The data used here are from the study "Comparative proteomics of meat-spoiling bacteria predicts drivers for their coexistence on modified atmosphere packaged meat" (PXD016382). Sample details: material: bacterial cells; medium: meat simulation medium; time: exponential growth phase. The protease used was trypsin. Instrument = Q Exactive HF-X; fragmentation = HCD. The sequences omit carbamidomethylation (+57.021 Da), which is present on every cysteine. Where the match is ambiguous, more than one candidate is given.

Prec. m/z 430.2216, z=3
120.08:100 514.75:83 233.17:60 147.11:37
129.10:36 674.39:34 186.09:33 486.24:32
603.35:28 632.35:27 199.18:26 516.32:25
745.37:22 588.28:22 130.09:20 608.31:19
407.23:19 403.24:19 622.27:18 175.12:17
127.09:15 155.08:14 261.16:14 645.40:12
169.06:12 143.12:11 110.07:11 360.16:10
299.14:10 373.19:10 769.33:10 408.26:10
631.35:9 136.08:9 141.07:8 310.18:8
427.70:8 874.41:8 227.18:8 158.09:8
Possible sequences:
1) LFGPEHSNPYK (prob. 99%)
Mods: none; Chemical formula: C60H85N15O17; Monoisotopic mass: 1287.6248 Da; Intensity explained: 62%; Bonds covered: 9 of 10; Observed mass: 1287.643 Da; Order taken from the database: S7-N8
Fragment assignments: 110.07 (Imm-H), 120.08 (Imm-F), 127.09 (int(GP-28)), 129.10 (y1-18), 130.09 (y1-17), 136.08 (Imm-Y), 147.11 (y1), 155.08 (int(GP)), 233.17 (a2), 261.16 (b2), 299.14 (int(SNP)), 310.18 (y2), 373.19 (y6^2), 407.23 (y3), 486.24 (y8^2), 514.75 (y9^2), 588.28 (y10^2), 608.31 (y5), 745.37 (y6), 874.41 (y7)
Probable second peptide in the scan: ANASILDR, charge 2, m/z 430.24; its peaks: 175.12 (y1), 186.09 (b2), 403.24 (y3), 516.32 (y4), 603.35 (y5), 674.39 (y6)